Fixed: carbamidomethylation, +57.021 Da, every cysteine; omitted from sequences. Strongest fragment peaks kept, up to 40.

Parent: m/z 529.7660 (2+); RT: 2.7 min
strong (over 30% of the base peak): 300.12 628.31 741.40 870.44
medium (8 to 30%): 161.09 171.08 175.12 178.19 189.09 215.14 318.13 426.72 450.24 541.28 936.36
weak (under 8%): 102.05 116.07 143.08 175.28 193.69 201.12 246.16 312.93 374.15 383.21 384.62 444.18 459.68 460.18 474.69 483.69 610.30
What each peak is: 102.05 = imm. E, 161.09 = a2, 171.08 = b2-H2O, 175.12 = y1, 189.09 = b2, 201.12 = internal-IS, 246.16 = y2, 300.12 = b3-H2O, 318.13 = b3, 383.21 = y3, 426.72 = y8-H2O^2, 541.28 = y5, 628.31 = y6, 741.40 = y7, 870.44 = y8
Peptide: STEISSAHAR
Confidence in the match: almost certain
Elemental formula: C42H71N15O17
Calculated monoisotopic mass: 1057.5152 Da
Precursor mass error: +2.1 ppm
Intensity explained: 73%
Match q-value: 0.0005
Order not shown by the fragments: S1-T2, S6-A7

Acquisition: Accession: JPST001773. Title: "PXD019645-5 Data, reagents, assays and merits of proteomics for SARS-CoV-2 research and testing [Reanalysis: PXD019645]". Enzymatic digestion was performed using trypsin. MS/MS acquired on Orbitrap Fusion Lumos.